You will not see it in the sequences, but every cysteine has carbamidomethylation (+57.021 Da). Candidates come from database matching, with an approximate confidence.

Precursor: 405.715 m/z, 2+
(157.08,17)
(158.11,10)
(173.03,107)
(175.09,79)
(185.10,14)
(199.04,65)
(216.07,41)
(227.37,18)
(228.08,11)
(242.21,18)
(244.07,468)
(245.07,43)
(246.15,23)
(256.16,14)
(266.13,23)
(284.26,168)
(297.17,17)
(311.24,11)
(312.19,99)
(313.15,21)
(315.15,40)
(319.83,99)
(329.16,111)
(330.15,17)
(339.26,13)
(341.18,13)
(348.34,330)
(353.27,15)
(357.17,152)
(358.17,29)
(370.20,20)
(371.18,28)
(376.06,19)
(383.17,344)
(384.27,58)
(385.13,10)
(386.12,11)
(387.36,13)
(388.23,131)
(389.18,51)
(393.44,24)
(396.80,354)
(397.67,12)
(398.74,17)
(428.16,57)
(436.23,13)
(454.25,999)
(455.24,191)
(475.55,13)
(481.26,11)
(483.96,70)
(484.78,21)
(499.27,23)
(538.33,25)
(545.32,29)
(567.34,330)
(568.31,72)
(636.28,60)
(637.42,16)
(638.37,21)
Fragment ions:
175.09  y1 +R
312.19  y2 +H
383.17  y3 +A
454.25  y4 +A
567.34  y5 +I
284.26  y5²⁺
638.37  y6 +A
319.83  y6²⁺
348.34  y7²⁺ +G
173.03  b2 +DG
244.07  b3 +A
357.17  b4 +I
428.16  b5 +A
499.27  b6 +A
636.28  b7 +H
216.07  a3
329.16  a4
396.80  prec-H2O²⁺
358.17  b4 13C
384.27  y3 13C
455.24  y4 13C
568.31  y5 13C
637.42  b7 13C
Candidate peptides: {"DGAIAAHR": "firm"}
Modifications: none
Chemical formula: C33H55N13O11
Theoretical neutral mass: 809.4144 Da
Share of listed intensity explained: 82%
Bond coverage: 7 of 7
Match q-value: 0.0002
Organism: Mycobacterium tuberculosis
Observed mass: 809.415 Da

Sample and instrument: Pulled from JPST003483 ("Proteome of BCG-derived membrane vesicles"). Origin (species): Mycobacterium tuberculosis variant bovis BCG. Sample details: strain: BCG; material: membrane vesicles; extract: SDS-PAGE in-gel tryptic digest. Cleavage enzyme: trypsin. Acquisition instrument: LTQ Orbitrap Velos Pro. Low-resolution MS/MS; allow 0.5 m/z on fragment masses.